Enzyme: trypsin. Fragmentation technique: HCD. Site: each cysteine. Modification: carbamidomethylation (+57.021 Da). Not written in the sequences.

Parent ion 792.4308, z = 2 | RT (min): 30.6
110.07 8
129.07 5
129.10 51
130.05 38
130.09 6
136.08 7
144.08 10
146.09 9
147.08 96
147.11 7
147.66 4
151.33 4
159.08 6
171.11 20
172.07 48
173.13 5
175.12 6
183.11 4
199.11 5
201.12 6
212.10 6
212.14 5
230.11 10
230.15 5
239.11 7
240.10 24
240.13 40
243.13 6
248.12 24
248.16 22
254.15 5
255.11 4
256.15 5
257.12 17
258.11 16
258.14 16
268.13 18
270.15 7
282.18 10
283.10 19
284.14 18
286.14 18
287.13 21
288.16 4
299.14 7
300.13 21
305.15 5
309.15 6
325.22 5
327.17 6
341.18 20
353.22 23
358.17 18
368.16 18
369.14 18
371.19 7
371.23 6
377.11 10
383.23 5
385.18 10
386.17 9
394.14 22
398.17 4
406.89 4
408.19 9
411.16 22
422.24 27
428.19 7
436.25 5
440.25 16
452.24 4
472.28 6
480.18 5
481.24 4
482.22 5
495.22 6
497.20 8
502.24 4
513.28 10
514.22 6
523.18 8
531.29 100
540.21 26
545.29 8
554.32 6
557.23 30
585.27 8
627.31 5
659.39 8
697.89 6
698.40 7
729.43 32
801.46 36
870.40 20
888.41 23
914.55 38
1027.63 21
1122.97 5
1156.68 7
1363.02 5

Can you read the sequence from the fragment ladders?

The precursor's neutral mass is 1582.847 Da, given m/z 792.4308 and charge 2+.

From a start of water plus a proton (19.018), the y ions read from the C-terminal end:
y1 147.11: +128.09 = K
y2 248.16: +101.05 = T
y4 531.29: +283.13 = perhaps P + W (order unknown)
y5 659.39: +128.10 = K
y7 801.46: +142.07 = a mass that would fit A + A
y8 914.55: +113.09 = L/I
y9 1027.63: +113.08 = L/I
y10 1156.68: +129.05 = E
Remainder from the last y ion to MH+: 427.17 = a gap of unknown composition

b ladder, starting at 1.007 for a proton, read from the N-terminus:
b ion 172.07: +171.06 = perhaps G + N (order unknown)
b ion 300.13: +128.06 = Q
b ion 428.19: +128.06 = Q
b ion 557.23: +129.04 = E

The steps fix [171.06 Da]QQELL[142.07 Da]K[283.13 Da]TK, where a mass stands for residues that they leave open. Leu and Ile weigh the same, so both are written L.

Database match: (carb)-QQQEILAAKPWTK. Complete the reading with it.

171.06: (carb)-Q, 171.064 by calculation
142.07: AA, 142.074 by calculation
283.13: PW, 283.132 by calculation
The whole peptide comes to 1582.847 Da, against 1582.847 measured.

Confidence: very high
Fragment annotation: {"147.11": "y1", "248.16": "y2", "531.29": "y4", "659.39": "y5", "801.46": "y7", "914.55": "y8", "1027.63": "y9", "1156.68": "y10", "172.07": "b1", "300.13": "b2", "428.19": "b3", "557.23": "b4", "129.10": "y1-H2O", "130.09": "y1-NH3", "230.15": "y2-H2O", "513.28": "y4-H2O", "697.89": "y12-H2O 2+", "283.10": "b2-NH3", "411.16": "b3-NH3", "540.21": "b4-NH3", "144.08": "a1", "368.16": "int. QQE-H2O", "386.17": "int. QQE"}